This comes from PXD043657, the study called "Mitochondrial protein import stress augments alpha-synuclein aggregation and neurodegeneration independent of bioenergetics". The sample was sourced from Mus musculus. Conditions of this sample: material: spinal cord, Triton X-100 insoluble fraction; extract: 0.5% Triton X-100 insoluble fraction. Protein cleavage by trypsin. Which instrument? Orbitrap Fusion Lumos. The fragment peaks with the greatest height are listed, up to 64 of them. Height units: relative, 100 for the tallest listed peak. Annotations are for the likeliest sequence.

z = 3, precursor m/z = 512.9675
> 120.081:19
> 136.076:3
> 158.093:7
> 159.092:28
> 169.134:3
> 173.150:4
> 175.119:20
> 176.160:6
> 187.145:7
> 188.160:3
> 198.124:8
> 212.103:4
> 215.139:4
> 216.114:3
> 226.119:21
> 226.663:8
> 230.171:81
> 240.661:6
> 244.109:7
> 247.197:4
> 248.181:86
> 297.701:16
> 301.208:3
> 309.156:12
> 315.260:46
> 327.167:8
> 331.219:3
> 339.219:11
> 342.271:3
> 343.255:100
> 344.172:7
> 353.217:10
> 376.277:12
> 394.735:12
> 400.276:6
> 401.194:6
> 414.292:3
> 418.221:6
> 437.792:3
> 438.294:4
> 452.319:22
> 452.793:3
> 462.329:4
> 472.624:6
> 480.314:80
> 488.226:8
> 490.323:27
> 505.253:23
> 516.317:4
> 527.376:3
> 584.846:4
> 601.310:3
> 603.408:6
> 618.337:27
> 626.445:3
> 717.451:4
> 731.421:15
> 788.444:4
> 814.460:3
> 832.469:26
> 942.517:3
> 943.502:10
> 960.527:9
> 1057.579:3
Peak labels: 175.119 y1 +R, 418.221 y3 +GW, 505.253 y4 +S, 618.337 y5 +I, 731.421 y6 +I, 832.469 y7 +T, 960.527 y8 +Q, 1057.579 y9 +P, 343.255 b1 +(+229.16)-I, 480.314 b2 +H, 240.661 b2(2+), 353.217 b4(2+) +PQ, 158.093 y1-NH3, 344.172 y2-NH3, 401.194 y3-NH3, 488.226 y4-NH3, 601.310 y5-NH3, 814.460 y7-H2O, 942.517 y8-H2O, 943.502 y8-NH3, 394.735 b5-H2O(2+), 315.260 a1, 452.319 a2, 187.145 internal TI-CO, 198.124 internal PQ-CO, 215.139 internal TI, 216.114 internal GW-CO, 226.119 internal PQ, 244.109 internal GW, 309.156 internal PQT-H2O, 327.167 internal PQT, 159.092 imm. W, 230.171 cleaved tag
Suggested sequence: (+229.16)-IHPQTIISGWR
Probability correct: 99%
Elemental formula: C68[13C]4H114N19[15N]O17; Error: +2.0 ppm; Share of listed intensity explained: 70%; Backbone bonds with an ion: 9 of 10; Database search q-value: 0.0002; Source protein: T-complex protein 1 subunit beta (Cct2, P80314); Precursor neutral mass: 1535.881 Da; Order not shown by the fragments: G9-W10